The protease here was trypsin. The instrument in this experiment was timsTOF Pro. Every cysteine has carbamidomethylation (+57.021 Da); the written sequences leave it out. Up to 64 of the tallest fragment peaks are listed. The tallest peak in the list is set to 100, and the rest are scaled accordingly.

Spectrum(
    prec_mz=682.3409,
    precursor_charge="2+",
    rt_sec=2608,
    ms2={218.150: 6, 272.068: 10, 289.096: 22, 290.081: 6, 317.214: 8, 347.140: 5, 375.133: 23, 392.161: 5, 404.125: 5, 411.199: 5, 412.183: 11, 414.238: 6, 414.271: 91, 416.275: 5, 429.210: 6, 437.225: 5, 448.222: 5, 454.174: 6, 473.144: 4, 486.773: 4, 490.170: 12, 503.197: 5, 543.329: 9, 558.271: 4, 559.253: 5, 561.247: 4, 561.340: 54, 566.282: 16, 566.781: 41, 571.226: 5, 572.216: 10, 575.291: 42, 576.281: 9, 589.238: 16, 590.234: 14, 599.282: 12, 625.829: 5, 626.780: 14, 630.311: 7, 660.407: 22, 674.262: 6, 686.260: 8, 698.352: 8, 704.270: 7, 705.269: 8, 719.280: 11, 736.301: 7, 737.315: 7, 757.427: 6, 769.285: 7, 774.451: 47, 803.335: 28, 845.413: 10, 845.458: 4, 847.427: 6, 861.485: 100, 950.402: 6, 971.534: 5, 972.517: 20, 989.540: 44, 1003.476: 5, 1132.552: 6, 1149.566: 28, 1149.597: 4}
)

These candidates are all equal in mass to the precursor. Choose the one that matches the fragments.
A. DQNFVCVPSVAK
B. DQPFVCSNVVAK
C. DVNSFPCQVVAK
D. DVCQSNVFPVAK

Choose D, DVCQSNVFPVAK. Counting the matched b and y ions gives 2 for A, 2 for B, 4 for C and 15 for D.

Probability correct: 99%
Peak annotations:
861.485 y8
414.271 y4
561.340 y5
774.451 y7
989.540 y9
575.291 y10++
566.781 y10-NH3++
1149.566 y10
803.335 b7
375.133 b3
289.096 int CQ
660.407 y6
972.517 y9-NH3
566.282 y10-H2O++
490.170 int CQSN
572.216 b5-H2O
317.214 y3
686.260 b6-H2O
704.270 b6
429.210 int QSNV
218.150 y2
1132.552 y10-NH3
950.402 b8
757.427 y7-NH3
503.197 b4
448.222 int SNVF
347.140 a3
971.534 y9-H2O
Looks chimeric with: ECNLFVYSSSR/2 at m/z 681.31, with b2 290.081, b3 404.125, y5 599.282, y6 698.352, y7 845.413